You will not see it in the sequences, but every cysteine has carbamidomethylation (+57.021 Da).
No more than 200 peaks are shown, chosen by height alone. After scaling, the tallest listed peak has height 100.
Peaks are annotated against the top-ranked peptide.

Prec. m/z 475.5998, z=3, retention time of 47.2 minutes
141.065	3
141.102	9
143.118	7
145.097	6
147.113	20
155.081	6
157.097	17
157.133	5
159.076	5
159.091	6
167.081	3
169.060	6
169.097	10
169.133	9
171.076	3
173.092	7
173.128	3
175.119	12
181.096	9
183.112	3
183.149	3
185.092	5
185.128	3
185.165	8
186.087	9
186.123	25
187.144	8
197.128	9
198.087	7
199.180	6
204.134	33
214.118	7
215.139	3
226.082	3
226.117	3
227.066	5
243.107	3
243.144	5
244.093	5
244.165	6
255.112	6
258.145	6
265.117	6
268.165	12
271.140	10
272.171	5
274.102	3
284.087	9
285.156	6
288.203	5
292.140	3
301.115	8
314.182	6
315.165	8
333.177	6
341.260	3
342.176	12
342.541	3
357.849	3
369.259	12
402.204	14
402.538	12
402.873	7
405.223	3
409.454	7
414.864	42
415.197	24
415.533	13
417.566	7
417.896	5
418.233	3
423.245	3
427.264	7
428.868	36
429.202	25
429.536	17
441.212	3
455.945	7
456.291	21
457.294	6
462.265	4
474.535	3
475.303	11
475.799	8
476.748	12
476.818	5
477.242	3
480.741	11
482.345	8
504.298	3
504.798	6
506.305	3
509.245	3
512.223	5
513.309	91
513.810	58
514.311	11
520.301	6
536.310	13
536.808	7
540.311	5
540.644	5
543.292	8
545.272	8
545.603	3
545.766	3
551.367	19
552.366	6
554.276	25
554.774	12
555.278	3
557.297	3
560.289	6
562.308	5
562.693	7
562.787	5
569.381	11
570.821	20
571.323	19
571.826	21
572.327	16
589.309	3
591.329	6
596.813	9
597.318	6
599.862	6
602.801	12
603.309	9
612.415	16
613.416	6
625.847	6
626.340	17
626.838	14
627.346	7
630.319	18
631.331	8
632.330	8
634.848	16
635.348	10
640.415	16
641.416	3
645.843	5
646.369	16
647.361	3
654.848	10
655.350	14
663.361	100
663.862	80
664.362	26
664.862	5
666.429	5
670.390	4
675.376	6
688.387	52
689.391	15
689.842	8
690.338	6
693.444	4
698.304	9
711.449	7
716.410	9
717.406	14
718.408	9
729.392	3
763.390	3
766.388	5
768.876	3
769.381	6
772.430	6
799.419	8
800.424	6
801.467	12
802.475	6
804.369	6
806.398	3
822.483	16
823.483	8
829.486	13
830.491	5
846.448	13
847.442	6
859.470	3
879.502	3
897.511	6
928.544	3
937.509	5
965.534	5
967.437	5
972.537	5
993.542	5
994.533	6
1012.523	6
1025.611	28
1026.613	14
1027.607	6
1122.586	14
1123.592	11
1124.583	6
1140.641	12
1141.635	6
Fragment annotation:
y1: 147.113
y2: 204.134
y3: 333.177
y6: 716.410
y7: 829.486
y9: 1025.611
y9++: 513.309
y10: 1140.641
y10++: 570.821
y11++: 634.848
y12++: 663.361
b2: 157.097
b3: 285.156
b9: 993.542
y2-H2O: 186.123
y3-H2O: 315.165
y9-H2O++: 504.298
y9-NH3++: 504.798
y10-NH3++: 562.308
y11-H2O++: 625.847
y11-NH3++: 626.340
y12-NH3++: 654.848
b12-NH3++: 631.331
internal GQD: 301.115
internal VLR: 369.259
internal PVLRQV: 693.444
y9++ M+1: 513.810
y9++ M+2: 514.311
y10++ M+1: 571.323
y10++ M+2: 571.826
y10++ M+3: 572.327
y11-NH3++ M+1: 626.838
y11-NH3++ M+2: 627.346
y11++ M+1: 635.348
y12-NH3++ M+1: 655.350
y12++ M+1: 663.862
y12++ M+2: 664.362
y12++ M+3: 664.862
y7 M+1: 830.491
y9 M+1: 1026.613
y9 M+2: 1027.607
y10 M+1: 1141.635
Match: VGQDPVLRQVEGK - very high
PTMs: none; Theoretical neutral mass: 1423.7783 Da; Precursor error: -0.5 ppm; Matched intensity: 39%; Source protein: Single-stranded DNA-binding protein, mitochondrial (SSBP1, Q04837); Stretches of unproven order: P5-V6, R8-Q9

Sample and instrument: This sample is of Homo sapiens origin. Sample conditions: strain: NB4; material: cells; medium: RPMI-1640; method: label-free nanoLC-MS/MS, Q Exactive, Top10 HCD. Proteolysis was carried out with trypsin. Acquired with HCD fragmentation.